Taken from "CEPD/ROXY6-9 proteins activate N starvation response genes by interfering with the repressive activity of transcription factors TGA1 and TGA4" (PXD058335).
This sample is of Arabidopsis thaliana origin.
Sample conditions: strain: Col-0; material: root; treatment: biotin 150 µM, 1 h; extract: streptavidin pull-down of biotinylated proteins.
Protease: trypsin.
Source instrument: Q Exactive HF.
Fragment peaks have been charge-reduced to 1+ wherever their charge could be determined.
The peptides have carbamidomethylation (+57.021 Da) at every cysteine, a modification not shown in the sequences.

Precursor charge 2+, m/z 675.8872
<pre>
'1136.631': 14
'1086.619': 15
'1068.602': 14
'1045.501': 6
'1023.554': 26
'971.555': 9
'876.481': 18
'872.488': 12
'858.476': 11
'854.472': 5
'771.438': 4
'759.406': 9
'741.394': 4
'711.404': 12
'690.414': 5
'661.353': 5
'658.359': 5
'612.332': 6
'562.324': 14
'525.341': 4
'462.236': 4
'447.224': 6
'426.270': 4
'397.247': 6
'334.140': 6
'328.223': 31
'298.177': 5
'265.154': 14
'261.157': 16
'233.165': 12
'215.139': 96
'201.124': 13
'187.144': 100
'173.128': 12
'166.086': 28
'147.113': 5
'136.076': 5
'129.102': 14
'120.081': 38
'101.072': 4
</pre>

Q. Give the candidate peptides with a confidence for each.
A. TLLFGEKPVTVF (confidence 99%)

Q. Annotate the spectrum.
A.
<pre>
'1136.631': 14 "y10"
'1086.619': 15 "b10"
'1068.602': 14 "b10-H2O"
'1045.501': 6 "none"
'1023.554': 26 "y9"
'971.555': 9 "none"
'876.481': 18 "y8"
'872.488': 12 "none"
'858.476': 11 "y8-H2O"
'854.472': 5 "none"
'771.438': 4 "b7-H2O"
'759.406': 9 "none"
'741.394': 4 "none"
'711.404': 12 "none"
'690.414': 5 "y6"
'661.353': 5 "b6"
'658.359': 5 "none"
'612.332': 6 "none"
'562.324': 14 "y5"
'525.341': 4 "none"
'462.236': 4 "FGEK internal"
'447.224': 6 "LFGE internal"
'426.270': 4 "KPVT internal"
'397.247': 6 "PVTV internal"
'334.140': 6 "FGE internal"
'328.223': 31 "b3"
'298.177': 5 "PVT internal"
'265.154': 14 "y2"
'261.157': 16 "LF internal"
'233.165': 12 "LF-CO internal"
'215.139': 96 "b2"
'201.124': 13 "VT internal"
'187.144': 100 "a2"
'173.128': 12 "VT-CO internal"
'166.086': 28 "y1"
'147.113': 5 "none"
'136.076': 5 "none"
'129.102': 14 "none"
'120.081': 38 "Imm-F"
'101.072': 4 "none"
</pre>

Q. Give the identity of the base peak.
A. That's a2 at m/z 187.144, in other words the first 2 residues (TL), charge 1+, minus CO.

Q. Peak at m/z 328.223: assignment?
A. That peak, m/z 328.223, is b3: the first 3 residues (TLL), charge 1+.

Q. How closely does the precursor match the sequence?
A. That is an error of +0.3 ppm, since the calculated m/z is 675.8870.

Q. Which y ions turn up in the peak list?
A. y1, y2, y5, y6, y8, y9 and y10.